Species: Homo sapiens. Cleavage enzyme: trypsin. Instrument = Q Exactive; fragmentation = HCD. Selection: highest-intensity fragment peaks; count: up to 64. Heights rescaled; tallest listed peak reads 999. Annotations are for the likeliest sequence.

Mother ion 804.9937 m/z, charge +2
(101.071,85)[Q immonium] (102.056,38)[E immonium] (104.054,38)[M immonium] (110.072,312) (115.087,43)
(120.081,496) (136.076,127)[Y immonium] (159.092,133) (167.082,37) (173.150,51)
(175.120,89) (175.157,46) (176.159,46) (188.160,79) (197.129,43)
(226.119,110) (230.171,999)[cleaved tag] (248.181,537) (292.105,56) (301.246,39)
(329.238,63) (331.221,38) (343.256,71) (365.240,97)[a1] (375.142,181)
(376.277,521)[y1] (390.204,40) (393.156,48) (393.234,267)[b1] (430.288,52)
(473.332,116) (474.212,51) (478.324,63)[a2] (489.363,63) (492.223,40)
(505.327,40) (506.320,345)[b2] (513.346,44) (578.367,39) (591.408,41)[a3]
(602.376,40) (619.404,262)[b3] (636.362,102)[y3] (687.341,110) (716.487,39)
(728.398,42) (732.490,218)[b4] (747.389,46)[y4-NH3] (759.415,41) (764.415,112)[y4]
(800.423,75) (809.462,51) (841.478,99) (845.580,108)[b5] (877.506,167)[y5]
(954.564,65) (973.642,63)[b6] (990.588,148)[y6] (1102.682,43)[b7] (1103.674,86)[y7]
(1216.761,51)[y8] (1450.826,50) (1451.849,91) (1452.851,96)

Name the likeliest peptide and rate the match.
1. [TMT6plex]-YLILLQEMK[TMT6plex] [99%]

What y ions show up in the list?
y1, y3, y4, y5, y6, y7 and y8.